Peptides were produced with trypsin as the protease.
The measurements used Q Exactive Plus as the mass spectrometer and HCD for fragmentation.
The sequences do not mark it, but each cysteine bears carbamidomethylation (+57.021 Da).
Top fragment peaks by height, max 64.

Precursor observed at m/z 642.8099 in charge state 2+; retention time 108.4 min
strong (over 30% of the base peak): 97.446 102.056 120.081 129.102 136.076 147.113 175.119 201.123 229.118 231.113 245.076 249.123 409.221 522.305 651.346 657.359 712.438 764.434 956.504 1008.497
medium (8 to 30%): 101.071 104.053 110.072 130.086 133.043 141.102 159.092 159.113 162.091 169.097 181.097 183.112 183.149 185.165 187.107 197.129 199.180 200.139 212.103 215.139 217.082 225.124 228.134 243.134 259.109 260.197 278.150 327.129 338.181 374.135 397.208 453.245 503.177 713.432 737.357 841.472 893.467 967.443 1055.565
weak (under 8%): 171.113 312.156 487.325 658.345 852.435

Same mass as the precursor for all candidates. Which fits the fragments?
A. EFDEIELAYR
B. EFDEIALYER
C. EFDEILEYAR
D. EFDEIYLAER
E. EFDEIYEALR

Result: A, EFDEIELAYR. Match counts for b and y ions: 8 for A, 5 for B, 6 for C, 5 for D and 5 for E.

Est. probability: 0.99
Fragment assignments:
a1 102.056
F immonium 120.081
Y immonium 136.076
y1 175.119
a2 249.123
b2-18 259.109
y2 338.181
b3-18 374.135
y3 409.221
b4-18 503.177
y4 522.305
y5 651.346
y6 764.434
y7 893.467
y8 1008.497